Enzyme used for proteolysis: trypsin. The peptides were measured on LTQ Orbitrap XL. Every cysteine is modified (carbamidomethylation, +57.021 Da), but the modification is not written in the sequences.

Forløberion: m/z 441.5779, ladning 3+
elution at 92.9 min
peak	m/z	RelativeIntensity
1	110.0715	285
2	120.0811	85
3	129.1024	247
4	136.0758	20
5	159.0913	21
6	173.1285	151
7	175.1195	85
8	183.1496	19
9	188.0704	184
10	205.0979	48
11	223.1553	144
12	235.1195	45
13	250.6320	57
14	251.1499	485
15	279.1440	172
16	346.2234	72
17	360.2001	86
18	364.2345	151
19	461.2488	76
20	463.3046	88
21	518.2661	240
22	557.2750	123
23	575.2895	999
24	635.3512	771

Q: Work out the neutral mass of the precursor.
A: A neutral mass of 1321.712 Da follows from (m/z − 1.00728) × 3.

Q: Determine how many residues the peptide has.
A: It has 13 residues.

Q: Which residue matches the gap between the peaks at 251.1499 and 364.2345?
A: Taking the difference yields 113.0846, in agreement with leucine or isoleucine (L/I), residue mass 113.0841.

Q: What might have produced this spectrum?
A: HLLVGDIGGTNAR (0.99)

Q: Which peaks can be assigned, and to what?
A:
y1+ +R	175.1195
y3+ +NA	360.2001
y4+ +T	461.2488
y5+ +G	518.2661
y6+ +G	575.2895
b2+ +HL	251.1499
b3+ +L	364.2345
b4+ +V	463.3046
b6+ +GD	635.3512
y5-H2O++	250.6320
y6-H2O+	557.2750
y6-H2O++	279.1440
b3-H2O+	346.2234
a2+	223.1553
Imm-H	110.0715

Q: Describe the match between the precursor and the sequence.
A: The theoretical value, m/z 441.5774, yields a relative error of +1.2 ppm.

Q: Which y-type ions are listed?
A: y1, y3, y4, y5 and y6.